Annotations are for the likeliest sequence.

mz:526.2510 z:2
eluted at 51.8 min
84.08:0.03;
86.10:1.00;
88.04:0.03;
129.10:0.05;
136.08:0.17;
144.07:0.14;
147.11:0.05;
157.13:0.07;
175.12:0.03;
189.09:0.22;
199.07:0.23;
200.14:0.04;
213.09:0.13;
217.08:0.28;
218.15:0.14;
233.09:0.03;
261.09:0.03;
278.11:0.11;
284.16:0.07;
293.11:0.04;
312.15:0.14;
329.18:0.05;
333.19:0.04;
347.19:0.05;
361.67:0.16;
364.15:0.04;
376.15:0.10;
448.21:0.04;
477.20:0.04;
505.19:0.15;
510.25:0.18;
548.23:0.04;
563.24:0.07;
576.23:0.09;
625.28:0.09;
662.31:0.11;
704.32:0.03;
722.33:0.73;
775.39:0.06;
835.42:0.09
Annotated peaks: 147.11 y1, 218.15 y2, 347.19 y3, 510.25 y4, 625.28 y5, 722.33 y6, 361.67 y6²⁺, 835.42 y7, 217.08 b2, 129.10 y1-H2O, 200.14 y2-H2O, 329.18 y3-H2O, 704.32 y6-H2O, 199.07 b2-H2O, 312.15 b3-H2O, 88.04 a1, 189.09 a2, 213.09 internal-PD, 293.11 internal-YE, 364.15 internal-YEA, 376.15 internal-PDY, 505.19 internal-PDYE, 576.23 internal-PDYEA, 84.08 immonium K-NH3, 86.10 immonium L/I, 136.08 immonium Y
Call: DTLPDYEAK
P(correct): 0.99
PTMs: none; Molecular formula: C46H70N10O18; Theoretical neutral mass: 1050.4870 Da; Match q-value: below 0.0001; Protein's organism: Chlamydomonas reinhardtii; Precursor neutral mass: 1050.487 Da

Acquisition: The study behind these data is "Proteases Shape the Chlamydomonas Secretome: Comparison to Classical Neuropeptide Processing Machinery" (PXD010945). Sample source (organism): Chlamydomonas reinhardtii. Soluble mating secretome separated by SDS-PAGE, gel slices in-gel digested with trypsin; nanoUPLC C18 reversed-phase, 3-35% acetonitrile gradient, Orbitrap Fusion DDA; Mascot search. Sample conditions: material: soluble secretome of mating gametes; extract: SDS-PAGE gel slice, tryptic digest. Proteins were subjected to digestion with trypsin. For these measurements the instrument was Orbitrap Fusion.